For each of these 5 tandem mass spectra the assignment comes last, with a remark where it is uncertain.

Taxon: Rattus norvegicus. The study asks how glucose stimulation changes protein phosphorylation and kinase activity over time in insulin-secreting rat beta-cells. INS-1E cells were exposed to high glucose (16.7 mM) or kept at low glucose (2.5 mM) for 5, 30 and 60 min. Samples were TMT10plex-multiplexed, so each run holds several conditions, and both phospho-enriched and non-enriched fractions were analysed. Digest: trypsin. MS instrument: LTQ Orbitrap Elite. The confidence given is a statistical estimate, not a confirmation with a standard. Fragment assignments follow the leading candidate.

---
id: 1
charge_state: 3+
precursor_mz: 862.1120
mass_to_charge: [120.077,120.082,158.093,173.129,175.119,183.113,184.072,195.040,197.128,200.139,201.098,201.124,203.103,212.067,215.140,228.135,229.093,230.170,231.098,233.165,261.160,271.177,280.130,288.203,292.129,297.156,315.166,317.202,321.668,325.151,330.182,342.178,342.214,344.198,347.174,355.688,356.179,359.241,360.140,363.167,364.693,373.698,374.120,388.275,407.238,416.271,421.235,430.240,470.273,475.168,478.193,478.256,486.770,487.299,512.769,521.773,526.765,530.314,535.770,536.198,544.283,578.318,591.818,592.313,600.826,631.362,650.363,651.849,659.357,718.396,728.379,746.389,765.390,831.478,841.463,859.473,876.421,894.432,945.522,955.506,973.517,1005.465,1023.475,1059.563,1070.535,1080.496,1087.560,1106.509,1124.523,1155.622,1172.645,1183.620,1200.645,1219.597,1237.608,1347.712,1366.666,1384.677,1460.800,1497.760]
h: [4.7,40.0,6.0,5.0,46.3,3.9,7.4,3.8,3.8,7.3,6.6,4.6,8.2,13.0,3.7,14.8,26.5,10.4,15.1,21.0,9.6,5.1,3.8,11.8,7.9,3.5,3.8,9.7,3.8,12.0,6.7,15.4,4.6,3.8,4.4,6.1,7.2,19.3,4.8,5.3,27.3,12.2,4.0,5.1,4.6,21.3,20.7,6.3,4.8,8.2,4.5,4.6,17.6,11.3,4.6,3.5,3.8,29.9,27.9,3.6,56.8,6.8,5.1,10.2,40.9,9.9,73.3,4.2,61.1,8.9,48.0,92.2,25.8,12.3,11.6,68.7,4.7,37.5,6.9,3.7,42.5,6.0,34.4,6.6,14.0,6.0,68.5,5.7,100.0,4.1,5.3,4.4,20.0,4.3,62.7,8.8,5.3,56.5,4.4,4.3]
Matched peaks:
mz,ion
175.119,y1 +R
288.203,y2 +L
359.241,y3 +A
487.299,y4 +Q
650.363,y5 +Y
765.390,y6 +D
894.432,y7 +E
1023.475,y8 +E
1124.523,y9 +T
1237.608,y10 +I
1384.677,y11 +F
1497.760,y12 +L
317.202,b1 +[TMT6plex]-S
416.271,b2 +V
530.314,b3 +N
659.357,b4 +E
746.389,b5 +S
859.473,b6 +L
973.517,b7 +N
1087.560,b8 +N
1200.645,b9 +L
1347.712,b10 +F
1460.800,b11 +I
158.093,y1-NH3
271.177,y2-NH3
342.214,y3-NH3
470.273,y4-NH3
876.421,y7-H2O
1005.465,y8-H2O
1106.509,y9-H2O
1219.597,y10-H2O
1366.666,y11-H2O
728.379,b5-H2O
841.463,b6-H2O
955.506,b7-H2O
1070.535,b8-NH3
1183.620,b9-NH3
388.275,a2
631.362,a4
718.396,a5
831.478,a6
945.522,a7
1059.563,a8
1172.645,a9
173.129,SL-CO internal
183.113,SL-H2O internal
197.128,IT-H2O internal
200.139,LN-CO internal
201.098,NN-CO internal
201.124,SL internal
203.103,TE-CO internal
215.140,IT internal
228.135,LN internal
229.093,NN internal
231.098,TE internal
233.165,LF-CO internal
261.160,LF internal
292.129,YQ internal
297.156,SLN-H2O internal
315.166,SLN internal
342.178,LNN internal
360.140,TEE internal
363.167,YQA internal
374.120,EED internal
475.168,TEED internal
478.193,DYQA internal
536.198,EDYQ internal
120.082,imm F
230.170,whole tag
First choice: [TMT6plex]-SVNESLNNLFITEEDYQALR
Posterior probability: 99%
Also possible: none in contention
Mods: a TMT 6/10/11-plex tag on the N-terminus | Elemental formula: C110[13C]4H179N28[15N]O39 | Precursor error: +4.7 ppm | Matched intensity: 80% | Protein: Clathrin heavy chain 1 (Cltc, P11442)

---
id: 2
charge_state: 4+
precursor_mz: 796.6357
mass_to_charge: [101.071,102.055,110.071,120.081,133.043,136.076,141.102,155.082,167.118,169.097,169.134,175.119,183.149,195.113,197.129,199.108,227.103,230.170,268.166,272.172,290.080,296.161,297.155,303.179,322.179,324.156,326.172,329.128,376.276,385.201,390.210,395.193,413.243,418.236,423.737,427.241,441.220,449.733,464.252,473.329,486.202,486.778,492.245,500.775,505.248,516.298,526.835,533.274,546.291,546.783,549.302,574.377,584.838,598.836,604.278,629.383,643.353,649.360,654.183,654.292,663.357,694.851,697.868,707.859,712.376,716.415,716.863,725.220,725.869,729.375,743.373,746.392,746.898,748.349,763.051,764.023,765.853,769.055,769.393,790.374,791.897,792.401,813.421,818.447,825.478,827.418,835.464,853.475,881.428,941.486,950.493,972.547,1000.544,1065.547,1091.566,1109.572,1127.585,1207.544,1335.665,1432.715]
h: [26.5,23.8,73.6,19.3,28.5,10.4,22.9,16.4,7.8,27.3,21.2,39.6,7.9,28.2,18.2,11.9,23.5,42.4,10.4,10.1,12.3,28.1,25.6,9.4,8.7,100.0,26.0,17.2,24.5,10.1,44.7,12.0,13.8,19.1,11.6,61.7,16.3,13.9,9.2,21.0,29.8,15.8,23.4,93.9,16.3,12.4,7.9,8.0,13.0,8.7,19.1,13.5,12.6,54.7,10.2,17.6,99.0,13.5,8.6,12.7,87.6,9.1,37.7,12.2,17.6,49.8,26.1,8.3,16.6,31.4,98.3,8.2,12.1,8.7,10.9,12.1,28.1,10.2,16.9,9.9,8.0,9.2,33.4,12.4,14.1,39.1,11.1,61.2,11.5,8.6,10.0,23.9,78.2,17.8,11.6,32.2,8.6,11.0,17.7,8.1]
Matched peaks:
mz,ion
175.119,y1 +R
303.179,y2 +Q
390.210,y3 +S
643.353,y6 +PGV
322.179,y6 2+
1207.544,y11
604.278,y11 2+
765.853,y14 2+ +PPE
516.298,b3 +[TMT6plex]-ANT
629.383,b4 +L
716.415,b5 +S
853.475,b6 +H
427.241,b6 2+
1000.544,b7 +F
500.775,b7 2+
549.302,b8 2+ +P
598.836,b9 2+ +V
663.357,b10 2+ +E
743.373,b11 2+ +C[Carbamidomethyl]
791.897,b12 2+ +P
827.418,b13 2+ +A
712.376,y7-H3PO4
813.421,y8-H3PO4
941.486,y9-H3PO4
1109.572,y11-H3PO4
1335.665,y13-H3PO4
1432.715,y14-H3PO4
716.863,y14-H3PO4 2+
835.464,b6-H2O
418.236,b6-H2O 2+
825.478,a6
972.547,a7
141.102,PA-CO internal
155.082,PG internal
167.118,PP-CO internal
169.097,PA internal
169.134,PV-CO internal
195.113,PP internal
197.129,PV internal
199.108,PE-CO internal
227.103,PE internal
290.080,EC[Carbamidomethyl] internal
297.155,PAQ internal
324.156,PPE internal
326.172,PVE internal
329.128,C[Carbamidomethyl]PA internal
395.193,APPE internal
486.202,PVEC[Carbamidomethyl] internal
492.245,PAPPE internal
654.292,PVEC[Carbamidomethyl]PA internal
101.071,imm Q
102.055,imm E
110.071,imm H
120.081,imm F
133.043,imm C(cam)
230.170,whole tag
792.401,b12 2+ M+1
First choice: [TMT6plex]-ANTLSHFPVEC[Carbamidomethyl]PAPPEPAQTS[Phospho]PGVSQR
Posterior probability: 98%
Also possible: none in contention
Mods: a TMT 6/10/11-plex tag on the N-terminus, carbamidomethylation on C11 and phosphorylation on S21 | Elemental formula: C132[13C]4H213N37[15N]O46PS | Precursor error: +2.4 ppm | Matched intensity: 76% | Protein: TBC1 domain family member 1 (Tbc1d1, A0A8I5ZMX5)

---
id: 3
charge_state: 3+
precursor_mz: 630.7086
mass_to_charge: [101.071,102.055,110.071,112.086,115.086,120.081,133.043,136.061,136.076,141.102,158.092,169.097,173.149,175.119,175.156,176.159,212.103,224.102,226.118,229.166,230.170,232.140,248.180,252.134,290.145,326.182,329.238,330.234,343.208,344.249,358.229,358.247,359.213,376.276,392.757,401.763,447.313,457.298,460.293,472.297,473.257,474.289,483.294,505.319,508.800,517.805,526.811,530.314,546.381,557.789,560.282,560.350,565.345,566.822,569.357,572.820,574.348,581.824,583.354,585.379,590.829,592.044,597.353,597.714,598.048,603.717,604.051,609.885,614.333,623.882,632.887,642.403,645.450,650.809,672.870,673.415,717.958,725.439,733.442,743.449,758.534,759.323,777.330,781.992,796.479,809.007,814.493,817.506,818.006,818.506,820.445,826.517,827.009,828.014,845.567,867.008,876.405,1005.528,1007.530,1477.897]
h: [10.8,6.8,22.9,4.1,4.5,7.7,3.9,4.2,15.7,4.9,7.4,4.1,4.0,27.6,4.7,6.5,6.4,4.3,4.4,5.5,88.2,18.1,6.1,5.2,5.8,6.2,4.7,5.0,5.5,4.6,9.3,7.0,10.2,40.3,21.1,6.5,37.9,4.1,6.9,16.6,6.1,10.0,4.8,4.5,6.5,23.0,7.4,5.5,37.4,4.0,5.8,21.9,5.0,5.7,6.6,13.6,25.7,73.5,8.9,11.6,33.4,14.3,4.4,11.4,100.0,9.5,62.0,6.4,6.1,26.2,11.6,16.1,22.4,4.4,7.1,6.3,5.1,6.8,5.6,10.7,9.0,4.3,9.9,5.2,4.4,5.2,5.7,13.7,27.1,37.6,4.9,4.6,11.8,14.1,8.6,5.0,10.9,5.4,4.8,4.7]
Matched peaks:
mz,ion
376.276,y1 +K[TMT6plex]
447.313,y2 +A
546.381,y3 +V
645.450,y4 +V
758.534,y5 +L
845.567,y6 +S
358.229,b1 +[TMT6plex]-Q
358.247,b2 2+ +K[TMT6plex]
672.870,b7 2+
717.958,y9-H3PO4 2+
392.757,b3-H3PO4 2+
474.289,b4-H3PO4 2+
517.805,b5-H3PO4 2+
557.789,b5-H2O 2+
574.348,b6-H3PO4 2+
614.333,b6-H2O 2+
623.882,b7-H3PO4 2+
673.415,b8-H3PO4 2+
330.234,a1
598.048,parent-H3PO4 3+
101.071,imm Q
136.076,imm Y
230.170,whole tag
First choice: [TMT6plex]-QK[TMT6plex]S[Phospho]YSLVVAK[TMT6plex]
Posterior probability: 95%
Also possible: [TMT6plex]-QK[TMT6plex]SYS[Phospho]LVVAK[TMT6plex] (5%)
Mods: a TMT 6/10/11-plex tag on the N-terminus, a TMT 6/10/11-plex tag on K2, phosphorylation on S3 and a TMT 6/10/11-plex tag on K10 | Elemental formula: C75[13C]12H148N16[15N]3O24P | Precursor error: +2.3 ppm | Matched intensity: 40% | Protein: Erythrocyte membrane protein band 4.1-like 2 (Epb41l2, A0A0G2K162)

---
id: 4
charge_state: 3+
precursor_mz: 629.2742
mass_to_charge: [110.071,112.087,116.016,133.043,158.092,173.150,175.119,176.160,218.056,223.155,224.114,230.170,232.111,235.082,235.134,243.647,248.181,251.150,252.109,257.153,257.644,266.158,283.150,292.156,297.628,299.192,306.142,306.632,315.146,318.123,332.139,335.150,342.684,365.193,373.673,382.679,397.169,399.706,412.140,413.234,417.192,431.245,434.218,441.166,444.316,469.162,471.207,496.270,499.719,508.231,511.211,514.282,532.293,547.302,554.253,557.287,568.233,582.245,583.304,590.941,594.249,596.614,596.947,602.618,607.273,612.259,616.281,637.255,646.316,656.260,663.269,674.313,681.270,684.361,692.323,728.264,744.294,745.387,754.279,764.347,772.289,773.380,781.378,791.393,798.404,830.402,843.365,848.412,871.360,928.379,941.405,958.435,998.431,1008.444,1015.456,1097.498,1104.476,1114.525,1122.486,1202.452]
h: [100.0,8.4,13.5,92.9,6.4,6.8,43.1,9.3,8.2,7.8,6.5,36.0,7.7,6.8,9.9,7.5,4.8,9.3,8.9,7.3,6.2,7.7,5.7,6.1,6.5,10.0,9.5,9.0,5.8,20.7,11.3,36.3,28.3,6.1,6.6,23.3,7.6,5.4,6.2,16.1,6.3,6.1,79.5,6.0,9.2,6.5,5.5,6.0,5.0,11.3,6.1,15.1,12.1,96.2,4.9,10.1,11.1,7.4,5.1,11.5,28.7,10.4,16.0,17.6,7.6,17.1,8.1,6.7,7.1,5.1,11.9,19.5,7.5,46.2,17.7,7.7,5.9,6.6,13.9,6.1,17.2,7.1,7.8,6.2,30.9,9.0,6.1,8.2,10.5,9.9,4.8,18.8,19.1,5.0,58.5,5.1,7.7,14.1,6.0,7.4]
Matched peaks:
mz,ion
175.119,y1 +R
335.150,y2 +C[Carbamidomethyl]
434.218,y3 +V
547.302,y4 +L
684.361,y5 +H
342.684,y5 2+
798.404,y6 +N
399.706,y6 2+
958.435,y7 +C[Carbamidomethyl]
1015.456,y8 +G
508.231,y8 2+
1114.525,y9 +V
397.169,b1 +[TMT6plex]-S[Phospho]
511.211,b2 +N
612.259,b3 +T
772.289,b4 +C[Carbamidomethyl]
871.360,b5 +V
928.379,b6 +G
1202.452,b8 +C[Carbamidomethyl]N
158.092,y1-NH3
318.123,y2-NH3
417.192,y3-NH3
781.378,y6-NH3
941.405,y7-NH3
471.207,y7-NH3 2+
998.431,y8-NH3
499.719,y8-NH3 2+
1097.498,y9-NH3
413.234,b2-H3PO4
514.282,b3-H3PO4
594.249,b3-H2O
674.313,b4-H3PO4
754.279,b4-H2O
773.380,b5-H3PO4
830.402,b6-H3PO4
1104.476,b8-H3PO4
744.294,a4
843.365,a5
596.614,parent-H3PO4 3+
223.155,HL-CO internal
224.114,NH-CO internal
251.150,HL internal
252.109,NH internal
365.193,NHL internal
412.140,C[Carbamidomethyl]NH internal
469.162,GC[Carbamidomethyl]NH internal
110.071,imm H
112.087,imm R-NH3
133.043,imm C(cam)
230.170,whole tag
596.947,parent-H3PO4 3+ M+1
First choice: [TMT6plex]-S[Phospho]NTC[Carbamidomethyl]VGC[Carbamidomethyl]NHLVC[Carbamidomethyl]R
Posterior probability: 99%
Also possible: none in contention
Mods: a TMT 6/10/11-plex tag on the N-terminus, phosphorylation on S1, carbamidomethylation on C4, carbamidomethylation on C7 and carbamidomethylation on C12 | Elemental formula: C68[13C]4H122N24[15N]O26PS3 | Precursor error: +0.6 ppm | Matched intensity: 72% | Protein: Synaptotagmin-like protein 4 (Sytl4, Q8VHQ7)

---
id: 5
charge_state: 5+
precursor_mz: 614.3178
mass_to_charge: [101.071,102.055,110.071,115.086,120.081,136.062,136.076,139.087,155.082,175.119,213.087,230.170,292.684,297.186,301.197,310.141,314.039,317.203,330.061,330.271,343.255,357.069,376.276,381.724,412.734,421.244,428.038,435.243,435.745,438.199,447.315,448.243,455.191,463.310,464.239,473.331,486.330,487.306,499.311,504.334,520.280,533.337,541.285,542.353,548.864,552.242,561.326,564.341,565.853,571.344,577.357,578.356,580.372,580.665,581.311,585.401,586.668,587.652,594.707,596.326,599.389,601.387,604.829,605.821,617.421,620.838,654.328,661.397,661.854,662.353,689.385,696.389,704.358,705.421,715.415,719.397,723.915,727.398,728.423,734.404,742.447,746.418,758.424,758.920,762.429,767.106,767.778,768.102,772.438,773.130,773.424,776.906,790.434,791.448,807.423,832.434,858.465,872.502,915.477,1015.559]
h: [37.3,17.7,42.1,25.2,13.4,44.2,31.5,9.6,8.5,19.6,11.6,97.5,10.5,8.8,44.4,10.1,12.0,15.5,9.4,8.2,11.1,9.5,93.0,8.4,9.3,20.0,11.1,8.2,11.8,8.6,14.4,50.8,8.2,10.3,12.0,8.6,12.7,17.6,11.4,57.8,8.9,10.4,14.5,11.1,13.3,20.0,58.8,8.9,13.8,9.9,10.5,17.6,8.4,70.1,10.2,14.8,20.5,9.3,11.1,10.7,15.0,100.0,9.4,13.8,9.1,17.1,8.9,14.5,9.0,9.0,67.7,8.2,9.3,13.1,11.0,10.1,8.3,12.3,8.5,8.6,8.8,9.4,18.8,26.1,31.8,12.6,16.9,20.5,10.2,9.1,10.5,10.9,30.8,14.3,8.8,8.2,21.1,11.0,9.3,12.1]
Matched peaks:
mz,ion
376.276,y1 +K[TMT6plex]
504.334,y2 +Q
601.387,y3 +P
301.197,y3 2+
858.465,y5 +PC[Carbamidomethyl]
317.203,b1 +[TMT6plex]-S
448.243,b2 +M
561.326,b3 +L
689.385,b4 +Q
790.434,b5 +T
487.306,y2-NH3
292.684,y3-NH3 2+
758.424,y10-H3PO4 2+
533.337,a3
310.141,PPD internal
438.199,PPDQ internal
455.191,PDQN internal
552.242,PPDQN internal
101.071,imm Q
230.170,whole tag
758.920,y10-H3PO4 2+ M+1
First choice: [TMT6plex]-SMLQTPPDQNLSGSK[TMT6plex]S[Phospho]PC[Carbamidomethyl]PQK[TMT6plex]
Posterior probability: 45%
Also possible: [TMT6plex]-SMLQTPPDQNLS[Phospho]GSK[TMT6plex]SPC[Carbamidomethyl]PQK[TMT6plex] (45%); [TMT6plex]-SMLQTPPDQNLSGS[Phospho]K[TMT6plex]SPC[Carbamidomethyl]PQK[TMT6plex] (5%)
Protein: Serine/arginine repetitive matrix 2 (Srrm2, A0A8I6A2Y2)